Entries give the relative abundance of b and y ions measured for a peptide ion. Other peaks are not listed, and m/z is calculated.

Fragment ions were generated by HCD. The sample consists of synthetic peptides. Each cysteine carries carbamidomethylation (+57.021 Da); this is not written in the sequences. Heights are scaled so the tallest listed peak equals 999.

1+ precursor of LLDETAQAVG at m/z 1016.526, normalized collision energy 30
227.175	190	b2
342.202	699	b3
471.245	589	b4
572.293	519	b5
643.330	559	b6
771.388	529	b7
842.425	999	b8
941.494	260	b9

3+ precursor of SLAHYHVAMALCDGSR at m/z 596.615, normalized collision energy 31
175.119	110	y1
201.123	230	b2
297.619	90	y5(2+)
319.172	470	y3
354.161	80	y6(2+)
355.174	370	b6(2+)
404.709	549	b7(2+)
409.219	80	b4
434.199	300	y4
440.227	999	b8(2+)
455.199	20	y8(2+)
505.747	260	b9(2+)
541.266	220	b10(2+)
572.283	150	b5
594.230	919	y5
608.782	30	y11(2+)
690.313	30	y12(2+)
707.314	609	y6
709.342	709	b6
758.843	40	y13(2+)
778.351	679	y7
794.361	160	y14(2+)
808.410	140	b7
879.447	210	b8
909.392	589	y8
980.429	559	y9
1010.488	80	b9
1079.497	120	y10
1081.525	100	b10
1216.556	70	y11

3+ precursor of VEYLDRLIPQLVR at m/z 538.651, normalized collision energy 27
229.118	190	b2
306.695	180	y5(2+)
387.271	20	y3
388.701	20	b6(2+)
392.182	20	b3
445.243	40	b7(2+)
497.830	20	y8(2+)
515.330	20	y4
555.343	50	y9(2+)
611.885	120	y10(2+)
612.383	480	y5
693.417	999	y11(2+)
757.938	320	y12(2+)
776.394	30	b6
889.478	130	b7
1002.562	90	b8

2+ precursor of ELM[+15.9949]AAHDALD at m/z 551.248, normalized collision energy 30
134.045	999	y1
243.134	191	b2
247.129	638	y2
390.169	170	b3
428.187	319	b8(2+)
570.252	170	y5
641.289	191	y6
669.302	85	b6
712.326	383	y7
784.329	128	b7
855.367	935	b8
859.361	617	y8
968.451	170	b9

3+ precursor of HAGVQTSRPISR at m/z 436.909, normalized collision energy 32
175.119	60	y1
209.103	220	b2
262.151	20	y2
358.214	10	y6(2+)
365.193	30	b4
408.738	10	y7(2+)
419.220	20	b8(2+)
472.288	130	y4
472.767	40	y8(2+)
493.252	20	b5
522.301	40	y9(2+)
524.288	10	b10(2+)
550.812	679	y10(2+)
586.331	999	y11(2+)
944.527	10	y8

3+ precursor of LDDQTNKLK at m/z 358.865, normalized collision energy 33
147.113	999	y1
229.118	180	b2
260.197	519	y2
302.195	40	y5(2+)
344.145	60	b3
366.224	50	y6(2+)
388.292	320	y3
423.738	140	y7(2+)
481.251	130	y8(2+)
502.335	410	y4
603.382	899	y5
731.441	130	y6
815.389	80	b7
846.468	40	y7

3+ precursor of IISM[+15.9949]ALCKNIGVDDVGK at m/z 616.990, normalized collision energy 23
204.134	20	y2
227.175	180	b2
303.203	40	y3
314.207	20	b3
401.719	20	y8(2+)
467.248	10	b8(2+)
522.788	30	y10(2+)
524.270	210	b9(2+)
532.280	70	b5
533.257	50	y5
580.812	160	b10(2+)
602.803	50	y11(2+)
609.323	20	b11(2+)
632.325	40	y6
645.364	20	b6
659.345	40	y12(2+)
689.346	569	y7
694.864	70	y13(2+)
768.381	40	y14(2+)
802.430	50	y8
811.897	999	y15(2+)
868.440	140	y16(2+)
916.473	20	y9
933.490	30	b8
1047.533	100	b9

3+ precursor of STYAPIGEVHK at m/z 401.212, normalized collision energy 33
147.113	340	y1
189.087	210	b2
284.172	430	y2
352.150	130	b3
383.240	190	y3
390.224	500	y7(2+)
423.187	320	b4
425.743	30	y8(2+)
512.283	50	y4
520.240	30	b5
569.304	999	y5
633.324	90	b6
682.388	370	y6
779.441	380	y7
850.478	70	y8

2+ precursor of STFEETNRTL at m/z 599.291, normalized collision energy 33
132.102	30	y1
189.087	230	b2
233.150	50	y2
336.155	30	b3
389.251	80	y3
465.198	40	b4
503.294	210	y4
505.251	40	y8(2+)
604.341	609	y5
733.384	989	y6
862.427	999	y7
965.432	50	b8
1009.495	669	y8

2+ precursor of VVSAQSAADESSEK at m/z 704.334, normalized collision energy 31
147.113	40	y1
199.144	639	b2
276.155	30	y2
286.176	220	b3
357.213	60	b4
363.187	80	y3
450.219	190	y4
485.272	40	b5
526.231	60	y10(2+)
572.304	20	b6
579.262	230	y5
605.265	20	y12(2+)
654.799	20	y13(2+)
694.289	240	y6
765.326	410	y7
836.363	420	y8
923.395	999	y9
1051.454	290	y10
1122.491	230	y11
1209.523	949	y12
1308.591	30	y13

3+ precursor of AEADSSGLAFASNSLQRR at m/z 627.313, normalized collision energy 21
201.087	390	b2
272.124	60	b3
387.151	40	b4
474.183	20	b5
539.791	10	y9(2+)
575.310	30	y10(2+)
631.852	20	y11(2+)
660.363	110	y12(2+)
703.879	110	y13(2+)
747.395	180	y14(2+)
804.908	270	y15(2+)
840.427	999	y16(2+)
904.948	20	y17(2+)

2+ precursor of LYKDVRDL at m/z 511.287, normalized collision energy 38
132.102	50	y1
277.155	30	b2
373.214	70	y6(2+)
403.230	70	y3
454.745	100	y7(2+)
502.298	999	y4
617.325	649	y5
745.420	529	y6
908.484	250	y7